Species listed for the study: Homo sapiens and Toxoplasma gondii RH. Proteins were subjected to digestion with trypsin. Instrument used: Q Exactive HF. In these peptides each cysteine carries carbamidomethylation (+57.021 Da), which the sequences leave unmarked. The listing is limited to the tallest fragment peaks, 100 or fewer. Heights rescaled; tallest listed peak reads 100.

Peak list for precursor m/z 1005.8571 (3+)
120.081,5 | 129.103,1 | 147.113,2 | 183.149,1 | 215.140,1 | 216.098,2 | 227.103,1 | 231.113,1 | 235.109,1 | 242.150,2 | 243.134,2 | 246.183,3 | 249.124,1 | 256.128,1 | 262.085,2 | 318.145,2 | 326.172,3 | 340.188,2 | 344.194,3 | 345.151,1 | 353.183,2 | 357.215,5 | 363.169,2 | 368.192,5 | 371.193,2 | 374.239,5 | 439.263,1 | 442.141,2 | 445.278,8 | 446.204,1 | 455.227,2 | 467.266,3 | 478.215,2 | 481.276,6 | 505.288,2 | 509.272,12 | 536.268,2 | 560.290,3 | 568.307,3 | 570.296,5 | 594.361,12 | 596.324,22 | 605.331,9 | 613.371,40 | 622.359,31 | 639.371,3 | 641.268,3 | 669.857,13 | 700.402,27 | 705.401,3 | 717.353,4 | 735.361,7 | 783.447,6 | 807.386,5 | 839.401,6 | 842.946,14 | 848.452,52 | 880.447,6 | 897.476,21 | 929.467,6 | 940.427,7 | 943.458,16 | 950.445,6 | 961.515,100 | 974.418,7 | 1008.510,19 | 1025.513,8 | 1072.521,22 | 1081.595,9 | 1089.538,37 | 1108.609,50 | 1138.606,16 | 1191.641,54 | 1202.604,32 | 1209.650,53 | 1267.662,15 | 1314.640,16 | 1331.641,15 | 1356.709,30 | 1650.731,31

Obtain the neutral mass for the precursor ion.
3014.549 Da, found by subtracting 1.00728 from the m/z and multiplying the difference by 3.

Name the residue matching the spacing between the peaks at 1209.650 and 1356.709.
Here the gap is 147.059, a match for phenylalanine (F) with its residue mass of 147.068.

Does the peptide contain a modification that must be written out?
Modified: yes (oxidation on M21).

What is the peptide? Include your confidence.
LPSGGPLPELFTFSQLELQNM[Oxidation]SPAAQVK - probable, 95%

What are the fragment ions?
| m/z | ion |
|---|---|
| 120.081 | immonium F |
| 129.103 | y1-18 |
| 147.113 | y1 |
| 183.149 | a2 |
| 215.140 | internal EL-28 |
| 216.098 | internal SQ |
| 227.103 | internal PE |
| 231.113 | internal FT-18 |
| 235.109 | internal FS |
| 242.150 | internal QL |
| 243.134 | internal EL |
| 246.183 | y2 |
| 249.124 | internal FT |
| 256.128 | internal SPA |
| 262.085 | internal NM[Oxidation] |
| 340.188 | internal LPE |
| 353.183 | internal QLE-18 |
| 357.215 | y3-17 |
| 363.169 | internal FSQ |
| 368.192 | internal PAAQ |
| 371.193 | internal QLE |
| 374.239 | y3 |
| 445.278 | y4 |
| 467.266 | internal PAAQV |
| 481.276 | a6 |
| 509.272 | b6 |
| 536.268 | y10-18^2 |
| 594.361 | a7 |
| 613.371 | y6 |
| 622.359 | b7 |
| 700.402 | y7 |
| 848.452 | b9 |
| 897.476 | y9-64 |
| 943.458 | y9-18 |
| 1072.521 | y10-17 |
| 1089.538 | y10 |
| 1108.609 | b11 |
| 1191.641 | b12-18 |
| 1202.604 | y11 |
| 1209.650 | b12 |
| 1267.662 | y12-64 |
| 1314.640 | y12-17 |
| 1331.641 | y12 |
| 1356.709 | b13 |

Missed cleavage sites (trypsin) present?
No.

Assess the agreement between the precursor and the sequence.
We calculate m/z 1005.8547, so the error is +2.4 ppm.